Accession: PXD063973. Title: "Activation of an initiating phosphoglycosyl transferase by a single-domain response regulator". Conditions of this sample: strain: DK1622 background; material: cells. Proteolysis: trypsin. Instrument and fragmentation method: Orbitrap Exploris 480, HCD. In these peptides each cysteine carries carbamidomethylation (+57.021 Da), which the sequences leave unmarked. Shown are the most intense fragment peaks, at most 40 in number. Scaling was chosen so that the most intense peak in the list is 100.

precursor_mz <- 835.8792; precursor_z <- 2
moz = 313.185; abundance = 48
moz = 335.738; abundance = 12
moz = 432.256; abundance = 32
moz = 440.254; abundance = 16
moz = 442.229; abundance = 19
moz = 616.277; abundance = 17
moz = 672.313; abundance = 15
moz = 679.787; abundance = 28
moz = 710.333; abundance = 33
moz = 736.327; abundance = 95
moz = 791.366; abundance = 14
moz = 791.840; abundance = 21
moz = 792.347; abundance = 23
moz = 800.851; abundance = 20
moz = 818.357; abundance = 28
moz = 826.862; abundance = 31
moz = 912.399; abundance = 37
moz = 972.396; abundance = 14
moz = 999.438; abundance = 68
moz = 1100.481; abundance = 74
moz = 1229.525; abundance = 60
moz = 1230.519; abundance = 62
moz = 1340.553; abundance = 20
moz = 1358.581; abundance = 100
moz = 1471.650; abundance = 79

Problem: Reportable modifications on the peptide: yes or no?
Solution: The answer is no.

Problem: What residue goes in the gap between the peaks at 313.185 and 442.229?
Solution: The separation is 129.044, consistent with glutamate (E) at residue mass 129.043.

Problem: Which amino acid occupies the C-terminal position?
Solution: Lysine [K].

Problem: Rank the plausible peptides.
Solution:
1. AQIEETSSDYDREK: confident, 99%

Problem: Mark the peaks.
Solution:
m/z 1358.581: y11
m/z 736.327: y12(2+)
m/z 1471.650: y12
m/z 1100.481: y9
m/z 999.438: y8
m/z 1230.519: y10+i
m/z 1229.525: y10
m/z 313.185: b3
m/z 912.399: y7
m/z 432.256: y3
m/z 826.862: precursor-H2O(2+)
m/z 679.787: y11(2+)
m/z 792.347: y13-NH3(2+)+i
m/z 791.840: y13-NH3(2+)
m/z 1340.553: y11-H2O
m/z 442.229: b4
m/z 672.313: b6

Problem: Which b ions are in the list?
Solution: b3, b4 and b6.

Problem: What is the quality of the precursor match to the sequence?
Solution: m/z (calc) = 835.8788; error = +0.4 ppm.

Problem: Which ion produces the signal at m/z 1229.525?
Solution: The m/z 1229.525 peak is y10, meaning the last 10 residues (ETSSDYDREK), charge 1+.